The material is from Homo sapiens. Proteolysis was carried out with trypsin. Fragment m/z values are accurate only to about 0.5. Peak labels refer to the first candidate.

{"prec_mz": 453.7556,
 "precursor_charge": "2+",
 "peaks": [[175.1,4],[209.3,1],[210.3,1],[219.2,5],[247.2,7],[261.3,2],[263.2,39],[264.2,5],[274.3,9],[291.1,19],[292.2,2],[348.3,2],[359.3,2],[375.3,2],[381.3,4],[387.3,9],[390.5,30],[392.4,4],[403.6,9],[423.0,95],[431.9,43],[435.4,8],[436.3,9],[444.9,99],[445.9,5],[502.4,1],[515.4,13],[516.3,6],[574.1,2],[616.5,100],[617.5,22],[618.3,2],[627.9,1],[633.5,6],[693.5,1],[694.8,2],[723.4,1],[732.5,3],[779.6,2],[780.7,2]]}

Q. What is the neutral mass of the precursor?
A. Neutral mass: 905.497 Da; formula: (m/z − 1.00728) × 2.

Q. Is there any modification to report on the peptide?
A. Yes. Modification list: an acetaldehyde adduct on the N-terminus.

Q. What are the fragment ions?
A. 175.1 is y1 | 274.3 is y2 | 387.3 is y3 | 515.4 is y4 | 616.5 is y5 | 779.6 is y6 | 390.5 is y6^2 | 291.1 is b2 | 392.4 is b3 | 633.5 is b5 | 732.5 is b6 | 263.2 is a2 | 444.9 is precursor-H2O^2 | 617.5 is y5 M+1

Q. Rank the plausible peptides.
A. [Delta:H(2)C(2)]-TYTQLVR - 85% / none of these - 15%

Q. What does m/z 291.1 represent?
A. At m/z 291.1 the ion is b2, which denotes the first 2 residues (TY), charge 1+.